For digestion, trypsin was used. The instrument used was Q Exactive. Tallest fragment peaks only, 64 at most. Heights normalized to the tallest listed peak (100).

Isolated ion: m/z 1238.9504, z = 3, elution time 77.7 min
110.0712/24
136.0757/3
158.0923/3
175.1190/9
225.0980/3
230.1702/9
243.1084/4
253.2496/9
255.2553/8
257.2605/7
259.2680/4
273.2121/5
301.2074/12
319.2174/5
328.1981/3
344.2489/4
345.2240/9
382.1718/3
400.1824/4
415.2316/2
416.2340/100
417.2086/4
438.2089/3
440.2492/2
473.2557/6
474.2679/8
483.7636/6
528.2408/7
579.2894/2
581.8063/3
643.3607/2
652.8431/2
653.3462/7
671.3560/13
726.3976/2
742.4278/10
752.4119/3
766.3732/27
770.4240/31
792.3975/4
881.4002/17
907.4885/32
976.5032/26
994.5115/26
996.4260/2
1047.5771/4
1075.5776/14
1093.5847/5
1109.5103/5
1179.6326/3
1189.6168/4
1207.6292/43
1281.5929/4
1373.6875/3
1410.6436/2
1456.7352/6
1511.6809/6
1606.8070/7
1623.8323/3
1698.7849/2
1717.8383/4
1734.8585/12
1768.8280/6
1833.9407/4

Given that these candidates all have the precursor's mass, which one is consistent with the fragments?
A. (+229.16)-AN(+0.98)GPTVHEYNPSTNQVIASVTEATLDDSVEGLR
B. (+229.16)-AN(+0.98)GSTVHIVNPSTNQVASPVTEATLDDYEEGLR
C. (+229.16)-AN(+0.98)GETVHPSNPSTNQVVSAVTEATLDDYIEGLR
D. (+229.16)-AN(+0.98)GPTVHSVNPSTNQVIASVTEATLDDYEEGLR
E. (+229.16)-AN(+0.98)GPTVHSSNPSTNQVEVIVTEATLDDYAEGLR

It is D, (+229.16)-AN(+0.98)GPTVHSVNPSTNQVIASVTEATLDDYEEGLR.

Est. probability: 99%
Explained peaks:
mz,ion
110.07,imm. H
136.08,imm. Y
158.09,y1-NH3
175.12,y1
225.10,int. HS
230.17,whole tag
243.11,int. NQ
273.21,a1
301.21,b1
328.20,y3-NH3
345.22,y3
400.18,int. NPST
416.23,b2
438.21,int. HSVN
473.26,b3
474.27,y4
528.24,int. PSTNQ
643.36,a5
652.84,b11++
653.35,b5-H2O
671.36,b5
742.43,a6
752.41,b6-H2O
766.37,y6
770.42,b6
881.40,y7
907.49,b7
976.50,b8-H2O
994.51,b8
996.43,y8
1075.58,b9-H2O
1093.58,b9
1109.51,y9
1179.63,a10
1189.62,b10-H2O
1207.63,b10
1281.59,y11
1410.64,y12
1511.68,y13
1606.81,b14
1717.84,b15-NH3
1734.86,b15
1768.83,y16
1833.94,b16